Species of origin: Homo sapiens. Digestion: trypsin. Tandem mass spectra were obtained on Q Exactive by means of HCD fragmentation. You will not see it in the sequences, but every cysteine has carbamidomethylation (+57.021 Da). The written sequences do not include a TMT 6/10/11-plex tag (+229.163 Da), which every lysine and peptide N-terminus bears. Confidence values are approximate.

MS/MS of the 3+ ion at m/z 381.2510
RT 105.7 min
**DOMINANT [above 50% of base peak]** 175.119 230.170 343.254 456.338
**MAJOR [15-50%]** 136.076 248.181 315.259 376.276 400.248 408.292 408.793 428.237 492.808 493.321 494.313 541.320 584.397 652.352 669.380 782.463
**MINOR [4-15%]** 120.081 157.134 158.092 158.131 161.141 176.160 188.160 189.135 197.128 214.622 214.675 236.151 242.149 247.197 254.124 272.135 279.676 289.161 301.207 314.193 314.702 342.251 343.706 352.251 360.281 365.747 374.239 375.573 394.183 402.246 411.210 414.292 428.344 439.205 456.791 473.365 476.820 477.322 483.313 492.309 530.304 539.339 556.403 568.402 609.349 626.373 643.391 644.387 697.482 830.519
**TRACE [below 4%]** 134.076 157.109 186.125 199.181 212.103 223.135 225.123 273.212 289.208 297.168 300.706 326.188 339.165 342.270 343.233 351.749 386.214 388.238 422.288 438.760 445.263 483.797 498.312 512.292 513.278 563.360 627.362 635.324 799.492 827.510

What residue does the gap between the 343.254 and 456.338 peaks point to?
The interval measures 113.084 and matches leucine or isoleucine (L/I), residue mass 113.084.

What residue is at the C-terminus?
R, arginine.

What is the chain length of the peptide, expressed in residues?
Residue count: 7.

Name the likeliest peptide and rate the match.
1. LIQLNRR - 98%

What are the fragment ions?
157.109 = y1-H2O+, 158.092 = y1-NH3+, 175.119 = y1+, 214.622 = y3-NH3++, 223.135 = y3++, 230.170 = whole tag, 279.676 = y4++, 314.193 = y2-NH3+, 315.259 = a1+, 343.254 = b1+, 343.706 = y5++, 375.573 = p-NH3+++, 400.248 = y6++, 428.237 = y3-NH3+, 428.344 = a2+, 445.263 = y3+, 456.338 = b2+, 512.292 = internal QLNR, 541.320 = y4-NH3+, 556.403 = a3+, 584.397 = b3+, 669.380 = y5-NH3+, 697.482 = b4+, 782.463 = y6-NH3+, 799.492 = y6+

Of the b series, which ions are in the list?
b1, b2, b3 and b4.

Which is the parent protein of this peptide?
pre-rRNA 2'-O-ribose RNA methyltransferase FTSJ3 (FTSJ3, Q8IY81), residues 32 to 38.

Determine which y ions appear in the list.
y1, y3, y4, y5 and y6.

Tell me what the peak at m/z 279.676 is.
m/z 279.676 is labelled y4++, which refers to the last 4 residues (LNRR), charge 2+.